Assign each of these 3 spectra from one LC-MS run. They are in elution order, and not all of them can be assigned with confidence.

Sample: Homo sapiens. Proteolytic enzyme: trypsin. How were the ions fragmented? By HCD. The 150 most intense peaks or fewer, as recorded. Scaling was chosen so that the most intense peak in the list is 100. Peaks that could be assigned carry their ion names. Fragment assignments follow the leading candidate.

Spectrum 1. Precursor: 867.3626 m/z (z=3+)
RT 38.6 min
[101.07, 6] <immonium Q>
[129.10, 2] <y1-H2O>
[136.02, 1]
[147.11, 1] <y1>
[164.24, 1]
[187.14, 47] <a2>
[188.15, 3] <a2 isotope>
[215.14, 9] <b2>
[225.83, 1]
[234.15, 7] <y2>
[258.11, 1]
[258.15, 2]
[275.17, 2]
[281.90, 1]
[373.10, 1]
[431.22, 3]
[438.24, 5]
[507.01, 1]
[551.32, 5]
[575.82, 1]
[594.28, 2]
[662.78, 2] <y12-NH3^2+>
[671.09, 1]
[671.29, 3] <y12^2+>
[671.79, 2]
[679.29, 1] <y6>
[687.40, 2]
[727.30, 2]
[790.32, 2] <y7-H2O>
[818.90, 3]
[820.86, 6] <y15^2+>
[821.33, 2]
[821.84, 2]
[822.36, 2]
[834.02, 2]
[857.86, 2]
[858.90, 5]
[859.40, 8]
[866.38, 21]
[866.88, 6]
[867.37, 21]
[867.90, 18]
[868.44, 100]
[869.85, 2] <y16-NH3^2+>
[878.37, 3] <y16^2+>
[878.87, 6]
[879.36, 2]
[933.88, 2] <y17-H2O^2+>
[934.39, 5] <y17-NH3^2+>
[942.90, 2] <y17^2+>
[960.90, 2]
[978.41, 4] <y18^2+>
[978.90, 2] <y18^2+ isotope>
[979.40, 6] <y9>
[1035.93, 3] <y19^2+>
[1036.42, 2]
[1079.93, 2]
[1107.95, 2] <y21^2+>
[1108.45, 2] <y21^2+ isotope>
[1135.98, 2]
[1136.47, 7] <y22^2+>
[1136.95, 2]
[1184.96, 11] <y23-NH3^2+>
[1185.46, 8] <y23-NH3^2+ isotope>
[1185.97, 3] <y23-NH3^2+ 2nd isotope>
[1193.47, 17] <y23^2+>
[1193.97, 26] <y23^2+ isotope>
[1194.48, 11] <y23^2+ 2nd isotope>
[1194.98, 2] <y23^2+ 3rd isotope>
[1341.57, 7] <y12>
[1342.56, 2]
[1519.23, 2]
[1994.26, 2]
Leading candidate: TLNGGSDAQ(+0.98)DGNQPQHNGESNEDSK
Est. probability: 80%
Runners-up: TLNGGSDAQDGN(+0.98)QPQHNGESNEDSK (prob. 10%); TLNGGSDAQDGNQ(+0.98)PQHNGESNEDSK (prob. 5%)
Neutral mass: 2599.066 Da

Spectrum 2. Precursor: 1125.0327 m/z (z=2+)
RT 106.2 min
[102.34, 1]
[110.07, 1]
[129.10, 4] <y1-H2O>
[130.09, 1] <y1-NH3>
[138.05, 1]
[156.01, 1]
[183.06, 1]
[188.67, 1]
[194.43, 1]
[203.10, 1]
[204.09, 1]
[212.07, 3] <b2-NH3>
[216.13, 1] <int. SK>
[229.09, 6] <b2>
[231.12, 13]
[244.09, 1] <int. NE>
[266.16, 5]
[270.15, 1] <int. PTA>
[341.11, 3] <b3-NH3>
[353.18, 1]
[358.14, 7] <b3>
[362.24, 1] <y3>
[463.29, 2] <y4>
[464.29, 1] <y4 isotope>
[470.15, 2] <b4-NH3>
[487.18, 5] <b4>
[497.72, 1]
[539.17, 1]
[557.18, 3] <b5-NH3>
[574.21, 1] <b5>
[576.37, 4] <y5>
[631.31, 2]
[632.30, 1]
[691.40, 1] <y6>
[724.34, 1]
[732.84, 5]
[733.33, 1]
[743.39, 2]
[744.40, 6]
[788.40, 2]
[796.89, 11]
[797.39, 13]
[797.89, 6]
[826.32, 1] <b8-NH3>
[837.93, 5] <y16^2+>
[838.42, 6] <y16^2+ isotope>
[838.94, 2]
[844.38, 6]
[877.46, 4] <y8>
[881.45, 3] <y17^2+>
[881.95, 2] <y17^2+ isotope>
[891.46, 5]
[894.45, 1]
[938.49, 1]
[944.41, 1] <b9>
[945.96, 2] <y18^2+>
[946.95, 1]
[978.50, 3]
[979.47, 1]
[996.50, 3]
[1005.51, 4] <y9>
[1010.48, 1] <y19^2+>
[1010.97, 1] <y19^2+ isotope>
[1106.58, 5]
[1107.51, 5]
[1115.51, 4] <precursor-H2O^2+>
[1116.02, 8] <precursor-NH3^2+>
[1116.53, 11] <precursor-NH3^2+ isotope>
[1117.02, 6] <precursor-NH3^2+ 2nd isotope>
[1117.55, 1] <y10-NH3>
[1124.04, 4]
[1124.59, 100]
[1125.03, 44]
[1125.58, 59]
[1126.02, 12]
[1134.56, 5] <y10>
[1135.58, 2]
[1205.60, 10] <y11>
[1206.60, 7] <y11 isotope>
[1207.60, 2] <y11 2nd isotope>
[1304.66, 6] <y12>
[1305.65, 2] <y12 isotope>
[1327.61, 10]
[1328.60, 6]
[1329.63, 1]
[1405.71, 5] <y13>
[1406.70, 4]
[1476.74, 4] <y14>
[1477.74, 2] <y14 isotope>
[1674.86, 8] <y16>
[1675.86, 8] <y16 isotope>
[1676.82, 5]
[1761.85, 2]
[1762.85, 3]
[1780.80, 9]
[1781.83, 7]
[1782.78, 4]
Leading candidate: NNEESPTATVAEQGEDITSKK via the M+1 peak
Est. probability: 90%
Calculated mass: 2247.0503 Da
Explained intensity: 30%
Backbone bonds with an ion: 15 of 20
Neutral mass: 2248.051 Da (M+1 peak)

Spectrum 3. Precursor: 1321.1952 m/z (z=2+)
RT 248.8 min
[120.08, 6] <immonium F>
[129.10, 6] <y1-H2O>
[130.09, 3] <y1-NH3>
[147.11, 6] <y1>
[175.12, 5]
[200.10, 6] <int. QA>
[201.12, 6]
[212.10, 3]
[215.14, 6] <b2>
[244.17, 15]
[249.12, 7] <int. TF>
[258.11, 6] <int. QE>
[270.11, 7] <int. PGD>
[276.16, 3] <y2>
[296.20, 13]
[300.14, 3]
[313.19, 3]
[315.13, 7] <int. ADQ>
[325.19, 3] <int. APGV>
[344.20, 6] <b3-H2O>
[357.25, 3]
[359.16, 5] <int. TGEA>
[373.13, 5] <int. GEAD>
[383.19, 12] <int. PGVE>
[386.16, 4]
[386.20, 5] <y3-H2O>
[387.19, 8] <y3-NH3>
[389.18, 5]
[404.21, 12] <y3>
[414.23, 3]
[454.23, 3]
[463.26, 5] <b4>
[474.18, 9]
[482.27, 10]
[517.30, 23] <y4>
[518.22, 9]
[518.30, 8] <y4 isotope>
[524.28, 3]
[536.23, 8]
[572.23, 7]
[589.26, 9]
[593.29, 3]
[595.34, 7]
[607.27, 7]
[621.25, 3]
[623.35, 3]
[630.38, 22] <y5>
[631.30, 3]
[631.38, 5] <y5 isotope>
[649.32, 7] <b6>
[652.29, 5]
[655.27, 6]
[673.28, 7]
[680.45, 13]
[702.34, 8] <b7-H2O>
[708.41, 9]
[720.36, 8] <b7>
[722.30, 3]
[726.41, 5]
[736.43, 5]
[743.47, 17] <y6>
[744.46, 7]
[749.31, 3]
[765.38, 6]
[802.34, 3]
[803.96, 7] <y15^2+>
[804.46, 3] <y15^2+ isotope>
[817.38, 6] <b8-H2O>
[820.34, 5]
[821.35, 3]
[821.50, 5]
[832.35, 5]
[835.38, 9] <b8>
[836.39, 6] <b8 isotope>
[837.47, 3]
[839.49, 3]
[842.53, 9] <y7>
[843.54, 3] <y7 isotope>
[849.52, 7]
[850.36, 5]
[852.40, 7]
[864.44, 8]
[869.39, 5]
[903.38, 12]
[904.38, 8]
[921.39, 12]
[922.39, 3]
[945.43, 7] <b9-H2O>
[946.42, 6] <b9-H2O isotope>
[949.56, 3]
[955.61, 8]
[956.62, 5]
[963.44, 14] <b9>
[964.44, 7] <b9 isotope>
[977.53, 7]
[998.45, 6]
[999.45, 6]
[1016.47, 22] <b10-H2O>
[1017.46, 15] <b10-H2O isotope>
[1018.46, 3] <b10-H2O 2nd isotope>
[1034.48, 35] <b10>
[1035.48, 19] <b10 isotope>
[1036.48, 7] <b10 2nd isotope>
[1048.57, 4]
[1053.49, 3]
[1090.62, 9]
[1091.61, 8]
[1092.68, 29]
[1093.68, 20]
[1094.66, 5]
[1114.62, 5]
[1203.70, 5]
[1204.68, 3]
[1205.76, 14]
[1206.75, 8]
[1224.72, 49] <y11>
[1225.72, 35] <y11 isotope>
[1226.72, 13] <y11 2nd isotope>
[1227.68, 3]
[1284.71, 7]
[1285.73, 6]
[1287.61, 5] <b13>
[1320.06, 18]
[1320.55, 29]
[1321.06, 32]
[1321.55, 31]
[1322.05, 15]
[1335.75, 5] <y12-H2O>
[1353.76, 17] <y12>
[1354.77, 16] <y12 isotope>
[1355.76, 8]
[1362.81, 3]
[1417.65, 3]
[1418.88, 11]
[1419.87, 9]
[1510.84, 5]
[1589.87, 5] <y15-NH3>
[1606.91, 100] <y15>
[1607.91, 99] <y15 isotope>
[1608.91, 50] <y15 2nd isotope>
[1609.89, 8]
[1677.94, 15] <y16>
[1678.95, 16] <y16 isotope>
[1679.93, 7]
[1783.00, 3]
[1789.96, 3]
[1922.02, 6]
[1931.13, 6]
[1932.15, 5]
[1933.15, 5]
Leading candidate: ITFTGEADQAPGVEPGDIVLLLQEK via the M+1 peak
Est. probability: 90%
Calculated mass: 2639.3694 Da
Explained intensity: 55%
Backbone bonds with an ion: 16 of 24
Neutral mass: 2640.376 Da (M+1 peak)